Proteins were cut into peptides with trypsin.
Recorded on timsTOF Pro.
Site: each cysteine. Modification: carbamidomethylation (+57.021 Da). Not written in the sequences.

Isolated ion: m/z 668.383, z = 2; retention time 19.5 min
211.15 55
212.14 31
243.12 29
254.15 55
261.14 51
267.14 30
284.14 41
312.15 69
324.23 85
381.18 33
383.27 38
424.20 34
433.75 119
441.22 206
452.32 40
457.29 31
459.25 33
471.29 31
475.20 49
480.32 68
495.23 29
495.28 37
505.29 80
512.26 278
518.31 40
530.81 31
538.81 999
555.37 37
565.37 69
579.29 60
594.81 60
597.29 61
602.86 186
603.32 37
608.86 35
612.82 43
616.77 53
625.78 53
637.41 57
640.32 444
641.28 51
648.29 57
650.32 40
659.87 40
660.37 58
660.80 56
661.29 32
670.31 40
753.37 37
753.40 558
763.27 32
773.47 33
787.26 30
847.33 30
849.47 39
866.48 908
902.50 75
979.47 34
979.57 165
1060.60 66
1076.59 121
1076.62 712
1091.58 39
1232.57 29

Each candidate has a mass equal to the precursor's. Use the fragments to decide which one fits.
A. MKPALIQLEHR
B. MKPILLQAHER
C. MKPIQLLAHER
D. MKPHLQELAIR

MKPILLQAHER (B).

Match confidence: confident
Peak labels:
243.12 b2-17
312.15 y5-17^2+
324.23 internal PIL
424.20 y3-17
433.75 y7^2+
441.22 y3
452.32 internal KPIL
495.23 y4-17
512.26 y4
538.81 y9^2+
565.37 internal PILLQ
602.86 y10^2+
640.32 y5
659.87 parent-17^2+
660.37 parent-17^2+ isotope
753.40 y6
866.48 y7
979.57 y8
1076.62 y9